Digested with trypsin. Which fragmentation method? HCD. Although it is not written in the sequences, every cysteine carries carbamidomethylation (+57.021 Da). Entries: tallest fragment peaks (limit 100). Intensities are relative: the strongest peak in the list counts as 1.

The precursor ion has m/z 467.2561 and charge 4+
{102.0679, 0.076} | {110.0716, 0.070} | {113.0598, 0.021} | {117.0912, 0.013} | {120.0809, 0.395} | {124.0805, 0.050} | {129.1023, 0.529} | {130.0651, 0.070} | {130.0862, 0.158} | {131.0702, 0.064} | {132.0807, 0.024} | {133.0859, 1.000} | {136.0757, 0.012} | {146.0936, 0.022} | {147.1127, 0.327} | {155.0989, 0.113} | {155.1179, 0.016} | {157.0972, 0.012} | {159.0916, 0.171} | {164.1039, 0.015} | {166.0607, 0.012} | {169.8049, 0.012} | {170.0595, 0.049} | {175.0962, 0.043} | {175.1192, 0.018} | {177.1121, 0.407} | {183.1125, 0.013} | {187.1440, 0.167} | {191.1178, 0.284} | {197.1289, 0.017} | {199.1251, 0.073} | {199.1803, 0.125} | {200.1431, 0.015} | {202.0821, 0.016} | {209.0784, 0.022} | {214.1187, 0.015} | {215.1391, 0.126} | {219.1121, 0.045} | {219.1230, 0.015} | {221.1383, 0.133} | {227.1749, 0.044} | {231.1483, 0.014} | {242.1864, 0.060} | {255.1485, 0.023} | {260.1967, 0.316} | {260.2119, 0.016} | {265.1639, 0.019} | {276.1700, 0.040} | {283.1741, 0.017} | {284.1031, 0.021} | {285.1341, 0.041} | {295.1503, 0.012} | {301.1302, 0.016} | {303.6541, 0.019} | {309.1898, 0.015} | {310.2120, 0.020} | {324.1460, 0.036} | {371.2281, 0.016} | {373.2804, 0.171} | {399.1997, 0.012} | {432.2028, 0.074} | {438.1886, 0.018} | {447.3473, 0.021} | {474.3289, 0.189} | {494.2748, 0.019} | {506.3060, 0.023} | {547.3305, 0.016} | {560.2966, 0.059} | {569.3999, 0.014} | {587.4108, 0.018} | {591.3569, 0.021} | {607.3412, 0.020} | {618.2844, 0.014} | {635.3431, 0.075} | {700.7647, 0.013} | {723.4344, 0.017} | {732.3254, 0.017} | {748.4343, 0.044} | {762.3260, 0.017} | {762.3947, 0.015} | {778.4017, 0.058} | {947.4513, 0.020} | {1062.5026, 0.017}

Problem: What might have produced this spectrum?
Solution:
- AFKFFHWNSNLTILK [high]

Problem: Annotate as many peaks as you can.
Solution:
* 110.0716 = Imm-H
* 120.0809 = Imm-F
* 129.1023 = y1-H2O
* 130.0862 = y1-NH3
* 147.1127 = y1
* 159.0916 = Imm-W
* 187.1440 = y3++
* 191.1178 = a2
* 219.1121 = b2
* 242.1864 = y2-H2O
* 260.1967 = y2
* 373.2804 = y3
* 432.2028 = internal-FFH
* 438.1886 = internal-HWN
* 474.3289 = y4
* 494.2748 = b4
* 560.2966 = internal-KFFH
* 569.3999 = y5-H2O
* 587.4108 = y5
* 618.2844 = internal-FFHW
* 778.4017 = b6
* 947.4513 = b7-NH3